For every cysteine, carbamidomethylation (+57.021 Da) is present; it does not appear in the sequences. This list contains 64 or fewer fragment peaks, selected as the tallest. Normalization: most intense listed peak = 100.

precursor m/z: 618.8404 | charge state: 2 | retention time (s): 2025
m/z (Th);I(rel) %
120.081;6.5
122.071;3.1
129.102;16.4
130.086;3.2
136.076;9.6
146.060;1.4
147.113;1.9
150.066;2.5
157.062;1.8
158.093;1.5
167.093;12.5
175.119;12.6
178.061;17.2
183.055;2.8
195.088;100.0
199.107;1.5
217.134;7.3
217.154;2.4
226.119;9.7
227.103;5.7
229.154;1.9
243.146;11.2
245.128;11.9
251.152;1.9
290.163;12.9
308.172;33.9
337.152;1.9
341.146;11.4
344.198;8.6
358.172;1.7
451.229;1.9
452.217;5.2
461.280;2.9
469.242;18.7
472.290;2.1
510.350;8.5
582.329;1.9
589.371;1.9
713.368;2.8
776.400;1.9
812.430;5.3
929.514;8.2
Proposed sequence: GHLPENKPFVV, secure, 99%
Molecular formula: C58H89N15O15 | Precursor error: -0.0 ppm | Explained intensity: 70% | Cleavages seen: 5 of 10 | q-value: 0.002 | Observed mass: 1235.666 Da | Cleavage: one end was not made by the enzyme
What each peak is:
| m/z | ion |
|---|---|
| 120.081 | F immonium |
| 167.093 | a2 |
| 195.088 | b2 |
| 199.107 | internal PE-CO |
| 217.134 | internal PF-CO |
| 217.154 | y2 |
| 227.103 | internal PE |
| 243.146 | internal NK |
| 245.128 | internal PF |
| 251.152 | internal HL |
| 290.163 | b3-H2O |
| 308.172 | b3 |
| 341.146 | internal PEN |
| 344.198 | internal PFV |
| 461.280 | y4 |
| 469.242 | internal PENK |
| 472.290 | internal KPFV |
| 589.371 | y5 |
| 776.400 | b7 |
| 929.514 | y8 |

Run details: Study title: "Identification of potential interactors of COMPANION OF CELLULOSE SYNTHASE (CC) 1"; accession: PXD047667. Taxonomy: Arabidopsis thaliana. Sample conditions: material: seedlings; time: 10 days growth; medium: liquid half-strength Murashige and Skoog with 1% sucrose; extract: microsomal fraction, anti-GFP immunoprecipitation. Digestion enzyme: trypsin. Fragmentation was carried out by HCD, with Q Exactive HF as the instrument.